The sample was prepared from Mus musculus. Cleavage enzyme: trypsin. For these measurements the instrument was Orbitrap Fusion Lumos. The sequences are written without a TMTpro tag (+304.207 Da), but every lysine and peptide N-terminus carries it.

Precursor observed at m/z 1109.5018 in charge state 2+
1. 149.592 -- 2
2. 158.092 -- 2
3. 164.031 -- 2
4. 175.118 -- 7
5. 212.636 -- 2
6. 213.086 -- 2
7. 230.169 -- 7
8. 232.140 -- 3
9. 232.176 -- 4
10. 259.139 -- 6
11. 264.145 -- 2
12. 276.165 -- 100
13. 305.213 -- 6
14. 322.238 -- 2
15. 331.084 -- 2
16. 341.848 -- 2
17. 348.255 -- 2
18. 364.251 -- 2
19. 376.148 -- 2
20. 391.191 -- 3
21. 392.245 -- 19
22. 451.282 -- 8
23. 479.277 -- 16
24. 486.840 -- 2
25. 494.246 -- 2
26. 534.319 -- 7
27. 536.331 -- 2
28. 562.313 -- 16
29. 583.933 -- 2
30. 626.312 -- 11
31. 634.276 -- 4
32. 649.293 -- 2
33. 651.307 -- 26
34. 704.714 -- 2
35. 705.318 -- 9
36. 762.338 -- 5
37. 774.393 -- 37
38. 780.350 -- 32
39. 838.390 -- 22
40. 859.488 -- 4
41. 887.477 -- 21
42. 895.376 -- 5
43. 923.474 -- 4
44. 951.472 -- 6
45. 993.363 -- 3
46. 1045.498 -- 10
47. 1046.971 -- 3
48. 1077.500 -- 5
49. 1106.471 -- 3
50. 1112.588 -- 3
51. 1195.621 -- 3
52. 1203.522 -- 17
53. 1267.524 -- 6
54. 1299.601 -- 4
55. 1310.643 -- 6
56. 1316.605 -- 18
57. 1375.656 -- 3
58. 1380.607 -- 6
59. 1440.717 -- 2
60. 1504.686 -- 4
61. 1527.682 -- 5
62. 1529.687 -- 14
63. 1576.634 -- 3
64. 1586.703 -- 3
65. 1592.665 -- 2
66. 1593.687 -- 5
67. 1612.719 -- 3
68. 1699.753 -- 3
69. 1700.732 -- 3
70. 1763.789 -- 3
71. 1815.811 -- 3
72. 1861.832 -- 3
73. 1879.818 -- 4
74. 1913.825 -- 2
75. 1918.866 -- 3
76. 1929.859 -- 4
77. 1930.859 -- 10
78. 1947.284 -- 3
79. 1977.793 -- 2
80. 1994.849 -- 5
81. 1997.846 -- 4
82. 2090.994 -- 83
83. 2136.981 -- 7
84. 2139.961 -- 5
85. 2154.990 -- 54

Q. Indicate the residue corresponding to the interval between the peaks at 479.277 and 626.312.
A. Observed difference: 147.035. Matching residue: methionine (M) with oxidation. Residue mass: 147.035.

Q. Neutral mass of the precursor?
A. 2216.989 Da = 2 × (m/z − 1.00728).

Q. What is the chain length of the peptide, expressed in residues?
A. The peptide has 17 residues.

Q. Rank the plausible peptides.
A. SSM[Oxidation]PDLPGAM[Oxidation]DEPYDTR
Posterior probability: 99%

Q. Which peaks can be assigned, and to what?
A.
  276.17 y2
  774.39 b5-CH4SO
  780.35 y6
  651.31 y5
  838.39 b5
  887.48 b6-CH4SO
  392.25 b1
  1316.61 y12-CH4SO
  1203.52 y11-CH4SO
  479.28 b2
  562.31 b3-CH4SO
  626.31 b3
  451.28 a2
  175.12 y1
  1267.52 y11
  951.47 b6
  1380.61 y12
  259.14 y2-NH3
  305.21 whole tag
  762.34 y6-H2O
  895.38 y7
  1077.50 p-CH4SO^2
  923.47 a6
  1106.47 y10-CH4SO
  1112.59 b9-CH4SO
  391.19 y3
  364.25 a1
  376.15 int. PYD
  158.09 y1-NH3